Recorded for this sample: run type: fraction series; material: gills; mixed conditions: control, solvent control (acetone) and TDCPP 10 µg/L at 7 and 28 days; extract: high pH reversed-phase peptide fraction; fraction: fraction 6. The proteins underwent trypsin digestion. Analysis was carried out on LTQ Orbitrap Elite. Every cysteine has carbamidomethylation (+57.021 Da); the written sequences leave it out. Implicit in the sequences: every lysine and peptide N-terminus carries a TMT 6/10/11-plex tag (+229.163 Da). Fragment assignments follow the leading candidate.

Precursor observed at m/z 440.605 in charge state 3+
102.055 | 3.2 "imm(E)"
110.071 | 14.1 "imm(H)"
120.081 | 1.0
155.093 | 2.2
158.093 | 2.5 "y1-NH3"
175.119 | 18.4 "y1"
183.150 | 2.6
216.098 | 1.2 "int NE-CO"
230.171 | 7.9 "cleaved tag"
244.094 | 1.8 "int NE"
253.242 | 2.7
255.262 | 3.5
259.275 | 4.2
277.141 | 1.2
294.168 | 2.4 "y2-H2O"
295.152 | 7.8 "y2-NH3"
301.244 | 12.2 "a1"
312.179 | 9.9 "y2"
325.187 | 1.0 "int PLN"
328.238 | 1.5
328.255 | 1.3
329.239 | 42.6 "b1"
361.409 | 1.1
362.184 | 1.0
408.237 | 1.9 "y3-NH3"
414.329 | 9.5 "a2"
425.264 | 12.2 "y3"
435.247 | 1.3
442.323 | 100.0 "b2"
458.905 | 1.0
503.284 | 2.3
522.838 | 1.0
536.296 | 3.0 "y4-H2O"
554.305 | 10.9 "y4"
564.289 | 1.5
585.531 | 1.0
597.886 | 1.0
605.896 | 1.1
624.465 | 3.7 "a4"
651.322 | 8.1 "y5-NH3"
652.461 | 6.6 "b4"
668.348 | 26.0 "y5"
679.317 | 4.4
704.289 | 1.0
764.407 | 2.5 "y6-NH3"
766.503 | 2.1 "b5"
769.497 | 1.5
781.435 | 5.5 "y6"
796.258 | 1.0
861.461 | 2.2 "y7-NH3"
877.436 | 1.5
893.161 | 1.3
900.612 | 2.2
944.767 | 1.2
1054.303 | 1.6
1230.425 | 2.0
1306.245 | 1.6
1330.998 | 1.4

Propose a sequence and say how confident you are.
- VIPLNELHR 0.99